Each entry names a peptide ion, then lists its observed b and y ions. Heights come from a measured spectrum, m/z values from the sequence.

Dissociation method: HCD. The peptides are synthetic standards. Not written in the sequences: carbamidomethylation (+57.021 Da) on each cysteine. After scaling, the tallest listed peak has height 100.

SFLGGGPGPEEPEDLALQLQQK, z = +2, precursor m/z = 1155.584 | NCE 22
235.108=5 b(2)
275.171=11 y(2)
403.230=24 y(3)
516.314=37 y(4)
519.256=10 b(6)
644.373=40 y(5)
673.330=14 b(8)
757.457=23 y(6)
828.494=19 y(7)
896.460=100 y(16)++
899.426=12 b(10)
924.971=42 y(17)++
941.578=10 y(8)
953.481=26 y(18)++
981.992=42 y(19)++
1028.468=45 b(11)
1038.534=36 y(20)++
1282.700=59 y(11)
1369.591=11 b(14)
1411.743=12 y(12)
1553.712=8 b(16)
1637.838=15 y(14)

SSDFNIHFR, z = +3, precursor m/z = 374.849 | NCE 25
175.071=36 b(2)
175.119=17 y(1)
230.127=8 y(3)++
286.669=7 y(4)++
290.098=2 b(3)
322.187=44 y(2)
343.690=23 y(5)++
417.224=66 y(6)++
459.246=100 y(3)
474.738=73 y(7)++
518.254=46 y(8)++
572.330=47 y(4)
686.373=60 y(5)
833.442=11 y(6)
948.469=1 y(7)

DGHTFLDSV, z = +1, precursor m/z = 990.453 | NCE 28
310.115=53 b(3)
411.162=100 b(4)
558.231=72 b(5)
671.315=75 b(6)
681.345=6 y(6)
786.342=90 b(7)
818.404=22 y(7)
873.374=42 b(8)

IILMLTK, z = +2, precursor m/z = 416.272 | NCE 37
147.113=37 y(1)
227.175=60 b(2)
248.160=100 y(2)
340.259=3 b(3)
361.245=50 y(3)
471.300=1 b(4)
492.285=33 y(4)
605.369=43 y(5)
718.453=12 y(6)

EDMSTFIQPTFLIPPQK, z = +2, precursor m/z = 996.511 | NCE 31
147.113=1 y(1)
245.077=7 b(2)
275.171=1 y(2)
372.224=9 y(3)
376.117=3 b(3)
463.149=1 b(4)
469.277=100 y(4)
564.197=2 b(5)
582.361=4 y(5)
695.445=1 y(6)
711.265=3 b(6)
824.349=2 b(7)
842.513=1 y(7)
943.561=1 y(8)
952.408=1 b(8)
1040.614=14 y(9)
1168.672=4 y(10)
1281.757=4 y(11)
1428.825=2 y(12)

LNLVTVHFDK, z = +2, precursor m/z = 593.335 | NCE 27
147.113=9 y(1)
228.134=100 b(2)
262.140=5 y(2)
341.218=46 b(3)
409.208=12 y(3)
440.287=5 b(4)
479.771=19 y(8)++
536.793=27 y(9)++
546.267=23 y(4)
645.336=15 y(5)
746.383=95 y(6)
777.462=4 b(7)
845.452=76 y(7)
924.530=3 b(8)
958.536=68 y(8)
1039.557=4 b(9)
1072.579=15 y(9)

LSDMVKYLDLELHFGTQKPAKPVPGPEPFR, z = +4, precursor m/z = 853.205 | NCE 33
175.119=14 y(1)
201.123=9 b(2)
316.150=34 b(3)
323.171=6 y(5)++
400.208=46 y(7)++
419.240=11 y(3)
447.191=12 b(4)
498.269=5 y(9)++
546.259=11 b(5)
562.317=8 y(10)++
645.336=10 y(5)
646.362=9 y(12)++
654.331=3 b(11)++
664.027=11 y(18)+++
701.721=4 y(19)+++
702.357=14 y(6)
710.409=5 y(13)++
739.385=6 b(19)+++
779.403=13 b(13)++
799.410=100 y(7)
805.763=14 b(21)+++
837.417=10 b(7)
858.467=10 y(23)+++
871.137=14 b(23)+++
898.478=7 y(8)
912.822=7 y(24)+++
927.007=20 y(17)++
950.502=8 b(8)
955.520=9 y(25)+++
995.531=81 y(9)
995.536=81 y(18)++
1052.078=5 y(19)++
1060.048=5 b(18)++
1065.529=12 b(9)
1178.613=5 b(10)
1291.716=15 y(12)
1307.655=9 b(11)
1420.739=9 b(12)

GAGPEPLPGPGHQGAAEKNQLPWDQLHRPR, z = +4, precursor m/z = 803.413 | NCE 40
129.066=32 b(2)
175.119=25 y(1)
186.087=16 b(3)
272.172=75 y(2)
283.140=18 b(4)
283.169=7 y(4)++
339.712=6 y(5)++
403.741=100 y(6)++
412.183=15 b(5)
428.273=15 y(3)
461.254=8 y(7)++
509.235=2 b(6)
551.278=3 b(18)+++
563.310=3 y(13)+++
565.332=14 y(4)
602.820=65 y(9)++
622.320=10 b(7)
659.362=19 y(10)++
678.416=5 y(5)
715.375=6 y(18)+++
723.392=10 y(11)++
761.061=14 y(19)+++
780.069=6 y(20)+++
780.413=24 y(12)++
806.474=55 y(6)
812.419=31 y(21)+++
826.413=5 b(18)++
831.427=22 y(22)+++
844.461=23 y(13)++
863.778=62 y(23)+++
901.472=4 y(24)+++
908.982=9 y(14)++
921.501=7 y(7)
944.500=18 y(15)++
980.019=15 y(16)++
1008.530=72 y(17)++
1072.559=39 y(18)++
1107.581=4 y(8)
1141.089=15 y(19)++
1145.572=8 b(23)++
1169.599=15 y(20)++
1204.633=27 y(9)
1218.126=12 y(21)++
1246.636=13 y(22)++
1295.163=17 y(23)++
1351.705=3 y(24)++